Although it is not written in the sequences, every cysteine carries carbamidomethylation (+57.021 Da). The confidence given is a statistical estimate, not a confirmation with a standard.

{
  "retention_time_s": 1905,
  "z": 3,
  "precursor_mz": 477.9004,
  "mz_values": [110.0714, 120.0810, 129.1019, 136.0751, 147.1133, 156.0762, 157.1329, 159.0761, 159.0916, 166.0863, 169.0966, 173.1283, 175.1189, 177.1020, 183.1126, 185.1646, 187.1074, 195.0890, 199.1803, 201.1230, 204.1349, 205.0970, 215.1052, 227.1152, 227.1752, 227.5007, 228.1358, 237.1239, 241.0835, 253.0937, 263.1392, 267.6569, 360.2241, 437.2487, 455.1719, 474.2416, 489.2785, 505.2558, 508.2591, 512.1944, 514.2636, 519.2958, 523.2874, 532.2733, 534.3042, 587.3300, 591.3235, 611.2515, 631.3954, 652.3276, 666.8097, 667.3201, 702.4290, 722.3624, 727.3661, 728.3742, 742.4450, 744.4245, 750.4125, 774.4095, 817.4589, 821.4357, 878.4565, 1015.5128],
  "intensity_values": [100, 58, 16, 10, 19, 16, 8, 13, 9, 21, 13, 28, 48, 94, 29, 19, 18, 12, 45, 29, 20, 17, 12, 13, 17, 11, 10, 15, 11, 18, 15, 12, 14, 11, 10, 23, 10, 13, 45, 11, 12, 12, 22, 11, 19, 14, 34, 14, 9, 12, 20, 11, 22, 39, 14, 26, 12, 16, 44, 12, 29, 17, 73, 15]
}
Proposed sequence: VDAMHGVMGPYVR
Probability correct: 99%
Also possible: none found
Mods: none | Precursor mass error: -0.4 ppm | Explained intensity: 35% | Bond coverage: 10 of 12 | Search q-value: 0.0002 | Protein: PGM5 protein (PGM5, A6QNJ7) | Residues: 227-239
Assignments:
H immonium	110.0714
y8	878.4565
y1	175.1189
y9++	508.2591
y6	722.3624
y5	591.3235
y12++	666.8097
y4	534.3042
a2	187.1074
y7	821.4357
y9	1015.5128
b6	611.2515
y4++	267.6569
b2	215.1052
y3	437.2487
Y immonium	136.0751
internal-DAMH	455.1719

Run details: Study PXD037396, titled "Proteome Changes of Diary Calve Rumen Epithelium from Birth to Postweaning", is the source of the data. Derived from Bos taurus. Conditions of this sample: strain: Holstein; material: rumen epithelium. The protease here was trypsin. These are HCD spectra acquired on Q Exactive HF.